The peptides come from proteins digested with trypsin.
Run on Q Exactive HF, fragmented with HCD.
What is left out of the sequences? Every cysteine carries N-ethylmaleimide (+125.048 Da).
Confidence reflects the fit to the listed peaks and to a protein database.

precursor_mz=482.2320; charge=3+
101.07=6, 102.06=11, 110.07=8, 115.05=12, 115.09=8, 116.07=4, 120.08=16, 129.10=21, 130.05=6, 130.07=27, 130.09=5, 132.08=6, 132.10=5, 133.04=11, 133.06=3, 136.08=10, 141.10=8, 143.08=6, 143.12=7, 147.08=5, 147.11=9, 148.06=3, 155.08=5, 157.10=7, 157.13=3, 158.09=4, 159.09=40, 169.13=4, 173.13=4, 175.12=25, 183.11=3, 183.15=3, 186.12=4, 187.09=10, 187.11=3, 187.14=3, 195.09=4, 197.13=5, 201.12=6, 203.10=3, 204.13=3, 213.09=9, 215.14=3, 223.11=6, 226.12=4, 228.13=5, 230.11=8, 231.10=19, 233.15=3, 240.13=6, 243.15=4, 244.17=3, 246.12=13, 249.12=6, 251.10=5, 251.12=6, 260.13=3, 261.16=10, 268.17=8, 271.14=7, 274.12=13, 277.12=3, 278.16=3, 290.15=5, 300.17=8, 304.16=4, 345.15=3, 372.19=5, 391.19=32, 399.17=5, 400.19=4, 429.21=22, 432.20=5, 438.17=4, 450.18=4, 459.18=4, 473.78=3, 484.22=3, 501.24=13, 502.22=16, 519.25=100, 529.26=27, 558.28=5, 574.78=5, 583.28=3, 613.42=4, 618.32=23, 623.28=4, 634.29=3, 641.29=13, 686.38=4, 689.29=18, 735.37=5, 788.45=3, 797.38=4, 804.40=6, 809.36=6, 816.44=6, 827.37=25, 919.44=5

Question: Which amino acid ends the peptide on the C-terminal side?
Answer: That is arginine (R).

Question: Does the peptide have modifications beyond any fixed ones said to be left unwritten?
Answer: Nope.

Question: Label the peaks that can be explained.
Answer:
175.12: y1 +R
304.16: y2 +E
391.19: y3 +S
519.25: y4 +Q
260.13: y4++
618.32: y5 +V
804.40: y6 +W
919.44: y7 +D
300.17: b3 +NGK
429.21: b4 +E
641.29: b6 +PD
827.37: b7 +W
158.09: y1-NH3
501.24: y4-H2O
502.22: y4-NH3
251.12: y4-H2O++
623.28: b6-H2O
809.36: b7-H2O
399.17: internal-PDW
101.07: Q immonium
102.06: E immonium
159.09: W immonium

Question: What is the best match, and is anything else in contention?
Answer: NGKEPDWVQSER (very strong, 98%)

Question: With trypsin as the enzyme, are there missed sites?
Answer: n = 1; after K3.

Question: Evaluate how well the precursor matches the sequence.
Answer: The calculated value is m/z 482.2320, and the resulting error is -0.1 ppm.